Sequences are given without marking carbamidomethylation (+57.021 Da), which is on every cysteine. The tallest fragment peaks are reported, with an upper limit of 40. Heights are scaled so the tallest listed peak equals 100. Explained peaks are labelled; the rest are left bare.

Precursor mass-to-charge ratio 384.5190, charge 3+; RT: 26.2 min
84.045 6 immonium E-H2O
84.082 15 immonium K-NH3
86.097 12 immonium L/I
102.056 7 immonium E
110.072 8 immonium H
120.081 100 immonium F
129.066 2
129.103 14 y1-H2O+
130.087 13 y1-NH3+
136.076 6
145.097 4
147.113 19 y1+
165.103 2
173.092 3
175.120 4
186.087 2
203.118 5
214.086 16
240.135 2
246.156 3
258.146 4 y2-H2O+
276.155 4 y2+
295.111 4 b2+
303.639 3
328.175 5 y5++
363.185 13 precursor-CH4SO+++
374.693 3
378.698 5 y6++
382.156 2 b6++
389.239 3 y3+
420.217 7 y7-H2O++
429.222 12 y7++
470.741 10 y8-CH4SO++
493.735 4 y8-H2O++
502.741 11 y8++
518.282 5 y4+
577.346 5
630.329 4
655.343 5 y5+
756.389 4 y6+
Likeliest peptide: FM(ox)TTHEIEK 0.99
Monoisotopic mass: 1150.5329 Da
Error: +2.0 ppm
Bonds covered: 8 of 8
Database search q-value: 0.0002
Precursor neutral mass: 1150.535 Da
Residues whose order the peaks leave open: none

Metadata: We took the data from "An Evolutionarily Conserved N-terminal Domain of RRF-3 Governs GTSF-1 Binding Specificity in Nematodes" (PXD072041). The study's record names Caenorhabditis briggsae and Pristionchus pacificus. Conditions of this sample: material: whole animals (gravid adults); genotype: wild type; treatment: IgG control (rabbit IgG); time: adult; extract: immunoprecipitation. Digestion protease: trypsin. The instrument in this experiment was Q Exactive Plus; ions were fragmented by HCD.